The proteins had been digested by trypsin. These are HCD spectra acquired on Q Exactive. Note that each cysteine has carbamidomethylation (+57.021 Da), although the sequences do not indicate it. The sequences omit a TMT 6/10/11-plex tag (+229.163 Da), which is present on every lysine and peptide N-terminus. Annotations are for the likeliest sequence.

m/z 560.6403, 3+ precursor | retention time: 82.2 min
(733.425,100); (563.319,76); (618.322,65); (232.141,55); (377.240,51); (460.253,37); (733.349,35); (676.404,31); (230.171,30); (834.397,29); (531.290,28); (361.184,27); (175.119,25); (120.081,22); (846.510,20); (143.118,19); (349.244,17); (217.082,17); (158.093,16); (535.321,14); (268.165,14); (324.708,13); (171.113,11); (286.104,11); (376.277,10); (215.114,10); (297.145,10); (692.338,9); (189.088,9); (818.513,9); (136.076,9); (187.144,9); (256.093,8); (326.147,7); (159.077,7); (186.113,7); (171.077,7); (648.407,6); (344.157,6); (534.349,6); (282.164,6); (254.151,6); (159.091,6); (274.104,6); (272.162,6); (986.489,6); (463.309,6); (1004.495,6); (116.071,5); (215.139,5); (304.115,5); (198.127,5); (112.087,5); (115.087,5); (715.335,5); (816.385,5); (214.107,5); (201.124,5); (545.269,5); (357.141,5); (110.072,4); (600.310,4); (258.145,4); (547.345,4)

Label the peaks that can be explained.
y1 (175.12), y2 (232.14), y3 (361.18), y4 (460.25), y5 (531.29), y6 (618.32), y7 (733.35), y8 (834.40), y10 (1004.50), b1 (377.24), b2 (563.32), b3 (676.40), b4 (733.43), b5 (846.51), y1-NH3 (158.09), y2-NH3 (215.11), y3-NH3 (344.16), y6-H2O (600.31), y7-H2O (715.34), y8-H2O (816.39), y10-H2O (986.49), a1 (349.24), a2 (535.32), a3 (648.41), a5 (818.51), int IG-CO (143.12), int SA (159.08), int IG (171.11), int LT-CO (187.14), int TD-CO (189.09), int LT (215.14), int TD (217.08), int GLT-H2O (254.15), int DSA-H2O (256.09), int SAV (258.15), int GLT (272.16), int DSA (274.10), int TDS-H2O (286.10), int TDS (304.12), immonium R-NH3 (112.09), immonium F (120.08), immonium W (159.09), intact tag (230.17)

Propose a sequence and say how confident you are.
FWIGLTDSAVEGR (very strong, 99%)

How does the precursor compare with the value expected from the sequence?
The error is +6.5 ppm relative to the theoretical m/z of 560.6367.

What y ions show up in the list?
y1, y2, y3, y4, y5, y6, y7, y8 and y10.

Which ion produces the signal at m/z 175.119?
At m/z 175.119: y1, corresponding to the last residue (R), charge 1+.

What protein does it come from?
CD209 antigen-like protein E (LOC102076698, A0A669E5X3), residues 221 to 233; the same sequence is also encoded elsewhere (other genes: 15).